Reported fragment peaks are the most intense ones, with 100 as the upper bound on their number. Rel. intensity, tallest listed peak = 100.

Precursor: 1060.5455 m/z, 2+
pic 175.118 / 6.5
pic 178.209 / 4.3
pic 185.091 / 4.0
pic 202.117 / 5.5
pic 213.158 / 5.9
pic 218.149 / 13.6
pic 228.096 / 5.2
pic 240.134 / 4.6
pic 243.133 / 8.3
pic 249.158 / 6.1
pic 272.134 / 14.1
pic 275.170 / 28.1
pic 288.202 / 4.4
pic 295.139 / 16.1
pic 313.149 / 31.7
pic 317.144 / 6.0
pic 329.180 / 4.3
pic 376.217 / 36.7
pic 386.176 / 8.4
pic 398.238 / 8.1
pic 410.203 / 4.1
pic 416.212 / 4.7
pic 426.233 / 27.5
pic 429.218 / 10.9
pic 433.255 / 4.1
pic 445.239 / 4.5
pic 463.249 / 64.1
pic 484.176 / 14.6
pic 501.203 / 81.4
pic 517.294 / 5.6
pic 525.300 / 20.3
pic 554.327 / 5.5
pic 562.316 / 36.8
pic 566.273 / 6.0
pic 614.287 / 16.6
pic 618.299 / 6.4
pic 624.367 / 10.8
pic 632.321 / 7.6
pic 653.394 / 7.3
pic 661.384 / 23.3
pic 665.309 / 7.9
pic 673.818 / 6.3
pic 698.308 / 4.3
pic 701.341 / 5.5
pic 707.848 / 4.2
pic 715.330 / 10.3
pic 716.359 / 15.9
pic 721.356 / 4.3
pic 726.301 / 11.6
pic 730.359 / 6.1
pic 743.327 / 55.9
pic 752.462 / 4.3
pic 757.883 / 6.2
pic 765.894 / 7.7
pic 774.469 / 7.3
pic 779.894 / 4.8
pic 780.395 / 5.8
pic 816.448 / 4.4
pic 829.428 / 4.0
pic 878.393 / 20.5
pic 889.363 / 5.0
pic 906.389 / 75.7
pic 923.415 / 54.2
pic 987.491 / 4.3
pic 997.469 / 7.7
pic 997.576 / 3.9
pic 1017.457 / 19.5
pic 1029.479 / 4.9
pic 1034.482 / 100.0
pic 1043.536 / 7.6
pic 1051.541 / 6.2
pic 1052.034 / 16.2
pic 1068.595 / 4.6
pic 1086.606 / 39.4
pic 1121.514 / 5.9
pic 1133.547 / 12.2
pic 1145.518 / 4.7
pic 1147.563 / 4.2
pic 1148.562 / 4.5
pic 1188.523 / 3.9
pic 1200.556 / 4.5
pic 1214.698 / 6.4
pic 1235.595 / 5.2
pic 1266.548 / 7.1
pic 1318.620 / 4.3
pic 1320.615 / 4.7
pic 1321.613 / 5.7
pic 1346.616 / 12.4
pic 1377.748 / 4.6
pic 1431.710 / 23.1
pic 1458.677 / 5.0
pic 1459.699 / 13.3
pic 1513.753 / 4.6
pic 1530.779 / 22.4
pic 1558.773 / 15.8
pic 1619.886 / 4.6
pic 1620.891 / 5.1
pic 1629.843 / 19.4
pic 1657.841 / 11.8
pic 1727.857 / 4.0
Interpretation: RDNDLEYKPSQIVVSTGAK
Confidence: very strong
PTMs: none; Formula: C91H150N26O32; Calculated monoisotopic mass: 2119.0909 Da; Precursor error: -6.8 ppm; Intensity explained: 77%; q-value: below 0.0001; Protein's organism: Flavobacterium johnsoniae; Precursor neutral mass: 2119.076 Da
Interpreted peaks: internal-PS at 185.091 | internal-IV at 213.158 | y2+ at 218.149 | internal-LE at 243.133 | b2+ at 272.134 | y3+ at 275.170 | internal-PSQ-H2O at 295.139 | internal-PSQ at 313.149 | internal-STGA at 317.144 | internal-SQI at 329.180 | y4+ at 376.217 | b3+ at 386.176 | internal-PSQI at 426.233 | y5-H2O+ at 445.239 | y5+ at 463.249 | b4-NH3+ at 484.176 | b4+ at 501.203 | internal-PSQIV at 525.300 | y6+ at 562.316 | b9++ at 566.273 | b5+ at 614.287 | internal-PSQIVV at 624.367 | y7+ at 661.384 | b11-NH3++ at 665.309 | b11++ at 673.818 | a6+ at 715.330 | b12-H2O++ at 721.356 | b6-NH3+ at 726.301 | b12++ at 730.359 | b6+ at 743.327 | y8+ at 774.469 | b13++ at 779.894 | b13++ 13C at 780.395 | b14++ at 829.428 | a7+ at 878.393 | b7-NH3+ at 889.363 | b7+ at 906.389 | b18++ at 987.491 | b8-NH3+ at 1017.457 | b8+ at 1034.482 | precursor-H2O++ at 1051.541 | precursor-NH3++ at 1052.034 | y11-H2O+ at 1068.595 | y11+ at 1086.606 | b10-H2O+ at 1200.556 | y12+ at 1214.698 | b11+ at 1346.616 | y13+ at 1377.748 | a12+ at 1431.710 | b12+ at 1459.699 | a13+ at 1530.779 | b13+ at 1558.773 | y15+ at 1619.886 | y15+ 13C at 1620.891 | a14+ at 1629.843 | b14+ at 1657.841 | b15-NH3+ at 1727.857

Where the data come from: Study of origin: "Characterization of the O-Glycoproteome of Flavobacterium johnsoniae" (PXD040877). The sample derives from Flavobacterium johnsoniae UW101. Digestion protease: trypsin. Instrument used: Orbitrap Fusion Lumos.